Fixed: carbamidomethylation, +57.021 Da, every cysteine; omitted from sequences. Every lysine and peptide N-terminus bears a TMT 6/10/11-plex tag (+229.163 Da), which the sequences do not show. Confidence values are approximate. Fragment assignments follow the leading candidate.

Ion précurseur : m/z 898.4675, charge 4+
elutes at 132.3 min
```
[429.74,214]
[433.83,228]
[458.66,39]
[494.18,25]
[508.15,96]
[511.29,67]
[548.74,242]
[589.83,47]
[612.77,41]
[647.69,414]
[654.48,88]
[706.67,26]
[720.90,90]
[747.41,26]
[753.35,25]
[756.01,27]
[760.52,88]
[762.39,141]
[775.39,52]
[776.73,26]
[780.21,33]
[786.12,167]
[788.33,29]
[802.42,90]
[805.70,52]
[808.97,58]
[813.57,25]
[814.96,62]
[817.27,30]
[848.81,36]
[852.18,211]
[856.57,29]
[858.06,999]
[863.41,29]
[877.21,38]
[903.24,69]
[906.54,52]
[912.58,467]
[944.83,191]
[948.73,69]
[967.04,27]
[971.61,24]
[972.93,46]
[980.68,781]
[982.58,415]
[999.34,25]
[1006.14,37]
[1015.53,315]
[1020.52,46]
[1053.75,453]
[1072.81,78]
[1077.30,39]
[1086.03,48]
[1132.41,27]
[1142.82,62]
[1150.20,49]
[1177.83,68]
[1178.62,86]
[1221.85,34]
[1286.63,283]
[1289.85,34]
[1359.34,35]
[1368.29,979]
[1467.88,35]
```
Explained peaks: y6^2 at 429.74; b7^2 at 508.15; y3 at 548.74; y4 at 647.69; y5 at 760.52; b15^3 at 762.39; b16^3 at 786.12; b18-H2O^3 at 852.18; b19^3 at 912.58; b20^3 at 944.83; b12^2 at 980.68; b21^3 at 982.58; b22^3 at 1015.53; b23^3 at 1053.75; b15^2 at 1142.82; b8 at 1177.83; b17^2 at 1221.85; b18^2 at 1286.63
Likeliest peptide: GTHM(ox)ENVYDFYKPNLASEYPIVDGK, 99%
PTMs: oxidation on M4; Elemental formula: C155[13C]12H251N34[15N]3O48S; Precursor error: +1.0 ppm; Explained intensity: 53%; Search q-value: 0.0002; Observed mass: 3589.841 Da

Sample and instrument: Sample source (organism): Homo sapiens. Conditions of this sample: run type: fraction series; material: hiPSC-derived pancreatic endocrine cells and adult pancreatic islets (mixed in TMT pool); extract: basic pH reversed-phase peptide fraction. Proteins were cut into peptides with trypsin. Fragment spectra were generated by CID and measured on Orbitrap Fusion. Expect fragment mass errors of up to 0.5 m/z.